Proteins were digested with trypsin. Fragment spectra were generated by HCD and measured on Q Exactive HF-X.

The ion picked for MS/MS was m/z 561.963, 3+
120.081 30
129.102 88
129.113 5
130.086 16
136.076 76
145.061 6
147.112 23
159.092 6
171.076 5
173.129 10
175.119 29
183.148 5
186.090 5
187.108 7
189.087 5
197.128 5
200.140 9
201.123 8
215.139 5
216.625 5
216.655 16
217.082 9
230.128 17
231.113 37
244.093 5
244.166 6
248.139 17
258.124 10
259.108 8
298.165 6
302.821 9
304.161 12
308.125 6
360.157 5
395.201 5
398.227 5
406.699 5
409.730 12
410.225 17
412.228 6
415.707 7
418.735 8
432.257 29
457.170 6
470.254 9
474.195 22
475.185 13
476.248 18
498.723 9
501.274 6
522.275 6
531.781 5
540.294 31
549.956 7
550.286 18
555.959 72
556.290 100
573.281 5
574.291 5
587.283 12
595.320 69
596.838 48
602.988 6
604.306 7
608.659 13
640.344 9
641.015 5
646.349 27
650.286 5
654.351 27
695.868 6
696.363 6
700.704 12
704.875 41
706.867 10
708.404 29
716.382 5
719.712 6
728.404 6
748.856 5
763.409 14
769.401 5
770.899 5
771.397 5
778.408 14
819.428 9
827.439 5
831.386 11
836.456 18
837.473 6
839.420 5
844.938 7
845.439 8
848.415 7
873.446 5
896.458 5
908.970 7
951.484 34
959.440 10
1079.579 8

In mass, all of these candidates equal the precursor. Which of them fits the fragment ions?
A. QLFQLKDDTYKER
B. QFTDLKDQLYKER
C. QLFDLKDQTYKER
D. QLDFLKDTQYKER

(B)

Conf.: confident, 99%
Fragment annotation: 120.081 is imm. F, 129.113 is imm. R, 136.076 is imm. Y, 175.119 is y1, 189.087 is int(TD-28), 217.082 is int(TD), 244.093 is int(DQ), 248.139 is a2, 258.124 is b2-18, 259.108 is b2-17, 298.165 is y4(2+), 304.161 is y2, 360.157 is b3-17, 409.730 is y6-18(2+), 410.225 is y6-17(2+), 415.707 is b7-18(2+), 418.735 is y6(2+), 432.257 is y3, 470.254 is y11(3+), 474.195 is b4-18, 475.185 is b4-17, 476.248 is y7(2+), 531.781 is y8-17(2+), 540.294 is y8(2+), 555.959 is precursor-18(3+), 556.290 is precursor-17(3+), 587.283 is b5-18, 595.320 is y4, 596.838 is y9(2+), 654.351 is y10(2+), 695.868 is y11-18(2+), 696.363 is y11-17(2+), 704.875 is y11(2+), 708.404 is y5, 769.401 is y12-18(2+), 778.408 is y12(2+), 819.428 is y6-17, 831.386 is b7-17, 836.456 is y6, 848.415 is b7, 951.484 is y7, 959.440 is b8-17, 1079.579 is y8